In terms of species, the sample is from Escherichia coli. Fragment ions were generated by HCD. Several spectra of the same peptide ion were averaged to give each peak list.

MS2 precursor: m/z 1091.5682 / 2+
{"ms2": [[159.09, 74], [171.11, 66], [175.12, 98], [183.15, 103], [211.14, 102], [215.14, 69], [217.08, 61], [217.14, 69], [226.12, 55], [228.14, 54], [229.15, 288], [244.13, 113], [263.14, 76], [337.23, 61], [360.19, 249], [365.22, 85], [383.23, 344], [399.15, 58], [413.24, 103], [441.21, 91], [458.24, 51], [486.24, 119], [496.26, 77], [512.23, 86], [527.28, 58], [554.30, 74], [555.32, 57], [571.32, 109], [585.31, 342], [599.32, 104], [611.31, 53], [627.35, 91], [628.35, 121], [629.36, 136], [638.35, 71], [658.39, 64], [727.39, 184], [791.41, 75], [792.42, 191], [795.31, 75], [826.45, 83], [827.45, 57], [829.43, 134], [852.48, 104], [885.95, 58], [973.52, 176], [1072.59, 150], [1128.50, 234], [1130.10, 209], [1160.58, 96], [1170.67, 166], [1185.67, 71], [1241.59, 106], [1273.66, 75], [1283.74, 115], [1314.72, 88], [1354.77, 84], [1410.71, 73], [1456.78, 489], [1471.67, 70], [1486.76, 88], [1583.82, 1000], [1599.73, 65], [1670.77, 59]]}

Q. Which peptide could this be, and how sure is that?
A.
1. IGELWPGDEIVFVGVTSAHR: confident, 99%

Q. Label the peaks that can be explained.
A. y15 at 1583.82 | y15 2+ at 792.42 | y7 at 727.39 | y9 at 973.52 | y10 at 1072.59 | int(GELW) at 486.24 | a5 at 571.32 | b5 at 599.32 | b4 at 413.24 | y1 at 175.12 | y12 at 1314.72 | y14 at 1486.76 | int(PGDEI) at 512.23 | y8 at 826.45 | immonium W at 159.09 | y11 at 1185.67 | b2 at 171.11 | int(PGDE) at 399.15 | y8 iso1 at 827.45 | int(PGDEIV) at 611.31

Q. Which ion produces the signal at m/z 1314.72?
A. The ion y12 gives the peak at m/z 1314.72; it corresponds to the last 12 residues (EIVFVGVTSAHR), charge 1+.

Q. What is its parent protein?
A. Molybdopterin synthase catalytic subunit (moaE, P30749), residues 85 to 104.